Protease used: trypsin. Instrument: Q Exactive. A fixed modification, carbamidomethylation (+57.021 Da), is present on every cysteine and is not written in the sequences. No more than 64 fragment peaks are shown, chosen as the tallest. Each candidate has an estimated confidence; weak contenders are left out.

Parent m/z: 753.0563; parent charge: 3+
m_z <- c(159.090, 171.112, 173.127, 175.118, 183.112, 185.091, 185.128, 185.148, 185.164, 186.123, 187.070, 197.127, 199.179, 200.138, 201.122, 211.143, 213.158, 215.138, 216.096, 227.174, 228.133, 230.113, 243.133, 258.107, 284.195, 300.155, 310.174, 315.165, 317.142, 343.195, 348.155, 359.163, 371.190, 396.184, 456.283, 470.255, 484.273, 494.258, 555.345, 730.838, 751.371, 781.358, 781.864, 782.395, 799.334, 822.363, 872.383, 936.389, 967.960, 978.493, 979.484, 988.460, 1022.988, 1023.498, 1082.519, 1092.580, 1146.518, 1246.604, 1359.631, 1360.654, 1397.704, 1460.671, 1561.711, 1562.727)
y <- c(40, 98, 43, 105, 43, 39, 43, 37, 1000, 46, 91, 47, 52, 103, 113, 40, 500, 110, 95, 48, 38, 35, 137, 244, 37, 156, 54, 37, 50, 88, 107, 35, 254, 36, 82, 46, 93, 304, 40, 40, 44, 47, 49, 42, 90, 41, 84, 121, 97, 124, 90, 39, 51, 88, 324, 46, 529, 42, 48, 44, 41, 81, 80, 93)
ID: IVAGELLTTNVPIHFM[Oxidation]NEDK
Confidence: highly likely, 90%
Also possible: none
Theoretical neutral mass: 2256.1460 Da
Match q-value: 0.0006
Interpreted peaks:
171.112,int(VA)
185.164,a2
187.070,int(GE)
197.127,int(VP)
199.179,int(LL-CO)
211.143,int(PI)
213.158,b2
215.138,int(LT)
216.096,int(TN)
227.174,int(LL)
228.133,int(VAG)
243.133,int(EL)
258.107,int(AGE)
284.195,b3
300.155,int(GEL)
315.165,int(TNV)
317.142,int(TTN)
371.190,int(AGEL)
470.255,b5
730.838,y12++
781.358,y13++
781.864,y13++ isotope
799.334,y6
872.383,y7-CH4SO
936.389,y7
978.493,y17-H2O++
1022.988,y18++
1023.498,y18++ isotope
1082.519,y9-CH4SO
1146.518,y9
1359.631,y11
1460.671,y12
1561.711,y13
1562.727,y13 isotope